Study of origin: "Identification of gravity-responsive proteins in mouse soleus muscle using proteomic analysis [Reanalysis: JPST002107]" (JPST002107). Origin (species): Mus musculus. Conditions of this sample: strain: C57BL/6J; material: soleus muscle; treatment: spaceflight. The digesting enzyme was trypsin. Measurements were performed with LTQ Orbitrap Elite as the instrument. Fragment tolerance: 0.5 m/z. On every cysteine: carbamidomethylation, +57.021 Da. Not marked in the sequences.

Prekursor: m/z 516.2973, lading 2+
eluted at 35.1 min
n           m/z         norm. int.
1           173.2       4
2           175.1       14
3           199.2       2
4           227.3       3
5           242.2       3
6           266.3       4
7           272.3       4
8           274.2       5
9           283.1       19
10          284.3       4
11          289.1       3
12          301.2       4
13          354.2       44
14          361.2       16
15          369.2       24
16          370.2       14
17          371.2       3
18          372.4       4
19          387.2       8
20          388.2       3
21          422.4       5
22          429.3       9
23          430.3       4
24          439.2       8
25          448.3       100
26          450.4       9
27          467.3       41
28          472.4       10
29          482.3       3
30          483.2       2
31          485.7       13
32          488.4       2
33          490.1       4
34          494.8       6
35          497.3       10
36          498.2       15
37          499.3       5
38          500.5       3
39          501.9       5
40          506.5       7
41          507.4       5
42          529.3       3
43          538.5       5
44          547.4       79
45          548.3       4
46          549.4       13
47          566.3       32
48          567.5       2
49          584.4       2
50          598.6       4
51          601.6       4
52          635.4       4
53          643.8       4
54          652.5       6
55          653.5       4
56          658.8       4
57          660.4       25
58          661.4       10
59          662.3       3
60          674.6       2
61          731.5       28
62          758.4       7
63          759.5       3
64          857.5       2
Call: [Carbamyl]-EKALVSSVR
Reliability: 45%
Also possible: EK[Carbamyl]ALVSSVR, 45%
Organism: Mus musculus; Measured neutral mass: 1030.580 Da
Peak identities, taking the likeliest candidate: 448.3 = y4 | 547.4 = y5 | 354.2 = b3-H2O | 467.3 = b4-H2O | 566.3 = b5-H2O | 731.5 = y7 | 660.4 = y6 | 283.1 = b2-H2O | 361.2 = y3 | 175.1 = y1 | 661.4 = y6 isotope | 429.3 = b8++ | 758.4 = b7 | 274.2 = y2 | 301.2 = b2 | 173.2 = b1 | 548.3 = y5 isotope | 529.3 = y5-H2O | 759.5 = b7 isotope | 584.4 = b5 | 857.5 = b8